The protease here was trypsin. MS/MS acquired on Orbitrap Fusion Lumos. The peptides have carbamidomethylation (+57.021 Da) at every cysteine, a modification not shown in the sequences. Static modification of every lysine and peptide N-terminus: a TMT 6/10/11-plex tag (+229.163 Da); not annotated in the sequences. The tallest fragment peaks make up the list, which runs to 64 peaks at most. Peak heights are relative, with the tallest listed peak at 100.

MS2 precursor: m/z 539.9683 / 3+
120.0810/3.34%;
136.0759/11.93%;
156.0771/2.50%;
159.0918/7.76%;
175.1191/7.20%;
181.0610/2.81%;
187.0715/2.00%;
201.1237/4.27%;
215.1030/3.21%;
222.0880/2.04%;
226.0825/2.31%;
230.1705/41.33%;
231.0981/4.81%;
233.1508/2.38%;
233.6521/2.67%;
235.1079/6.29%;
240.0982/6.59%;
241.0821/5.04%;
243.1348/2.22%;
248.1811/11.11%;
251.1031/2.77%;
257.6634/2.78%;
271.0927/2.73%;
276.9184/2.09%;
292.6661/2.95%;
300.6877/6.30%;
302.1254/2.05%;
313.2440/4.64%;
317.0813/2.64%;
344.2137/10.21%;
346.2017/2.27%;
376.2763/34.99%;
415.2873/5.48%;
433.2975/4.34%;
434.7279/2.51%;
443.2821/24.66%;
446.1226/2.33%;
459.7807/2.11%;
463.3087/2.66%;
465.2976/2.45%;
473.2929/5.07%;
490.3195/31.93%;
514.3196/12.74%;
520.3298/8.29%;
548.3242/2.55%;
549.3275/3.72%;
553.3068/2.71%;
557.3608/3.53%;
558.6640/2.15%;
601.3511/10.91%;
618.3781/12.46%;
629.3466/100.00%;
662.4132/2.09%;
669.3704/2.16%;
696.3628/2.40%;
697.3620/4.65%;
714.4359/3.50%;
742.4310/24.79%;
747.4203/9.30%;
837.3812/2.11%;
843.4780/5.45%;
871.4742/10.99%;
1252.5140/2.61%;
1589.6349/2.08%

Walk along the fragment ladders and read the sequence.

The precursor m/z of 539.9683 at charge 3+ translates to a neutral mass of 1616.883 Da.

Start at 19.018 (water plus a proton) and follow the y series from the C-terminus:
y1 376.2763: +357.2585 = K(+229.16)
y2 490.3195: +114.0432 = N
y3 618.3781: +128.0586 = Q
y4 747.4203: +129.0422 = E
Remaining mass between the last y ion and MH+: 870.47 = a gap, not read here

The b ladder begins at 1.007 (a proton) and is read from the N-terminus:
b1 344.2137: +343.2064 = N with the terminal +229.16
b2 443.2821: +99.0684 = V
b3 514.3196: +71.0375 = A
b4 629.3466: +115.0270 = D
b5 742.4310: +113.0844 = L/I
b6 871.4742: +129.0432 = E

The spectrum is assigned to NVADLEEQNK, calculated mass 1616.878 Da. The steps do not tell L from I, so the letters chosen there are not shown by the ladders.

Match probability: 99%
Annotated peaks: internal-AD 187.0715, cleaved tag 230.1705, internal-LE 243.1348, b_1 344.2137, y_1 376.2763, a_2 415.2873, b_2 443.2821, y_2-NH3 473.2929, y_2 490.3195, b_3 514.3196, y_3-NH3 601.3511, y_3 618.3781, b_4 629.3466, a_5 714.4359, b_5 742.4310, y_4 747.4203, a_6 843.4780, b_6 871.4742